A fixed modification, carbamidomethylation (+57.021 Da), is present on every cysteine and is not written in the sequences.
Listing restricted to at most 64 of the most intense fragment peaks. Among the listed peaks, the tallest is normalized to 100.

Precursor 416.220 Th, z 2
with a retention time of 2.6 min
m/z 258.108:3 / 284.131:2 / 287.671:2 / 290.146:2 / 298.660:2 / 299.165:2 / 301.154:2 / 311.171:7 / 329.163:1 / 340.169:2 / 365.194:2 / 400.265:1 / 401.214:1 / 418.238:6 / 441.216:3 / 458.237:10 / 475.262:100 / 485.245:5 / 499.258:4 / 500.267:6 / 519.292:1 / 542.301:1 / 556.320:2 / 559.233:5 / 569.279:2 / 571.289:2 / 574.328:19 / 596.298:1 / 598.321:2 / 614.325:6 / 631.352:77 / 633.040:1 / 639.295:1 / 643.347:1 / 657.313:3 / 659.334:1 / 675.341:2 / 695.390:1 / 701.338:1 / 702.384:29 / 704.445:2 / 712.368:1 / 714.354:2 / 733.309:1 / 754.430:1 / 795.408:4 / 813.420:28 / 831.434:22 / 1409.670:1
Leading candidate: EAGVGKDR
Reliability: 99%
PTMs: none; Monoisotopic mass: 830.4246 Da; Share of listed intensity explained: 74%; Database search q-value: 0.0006; Species: Mus musculus; Neutral mass: 830.425 Da; Residues whose order the peaks leave open: none
What each peak is: b3 258.108, y5++ 287.671, y2 290.146, b7++ 329.163, y3-NH3 401.214, y3 418.238, y4-NH3 458.237, y4 475.262, b6 542.301, y5-H2O 556.320, y5 574.328, y6-NH3 614.325, y6 631.352, b7 657.313, y7 702.384, prec 831.434

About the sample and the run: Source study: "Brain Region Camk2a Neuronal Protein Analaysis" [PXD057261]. Species: Mus musculus. Experimental condition: extract: BONCAT-labelled protein enrichment (DBCO beads). The peptides come from proteins digested with trypsin. What were the spectra measured on? timsTOF Pro.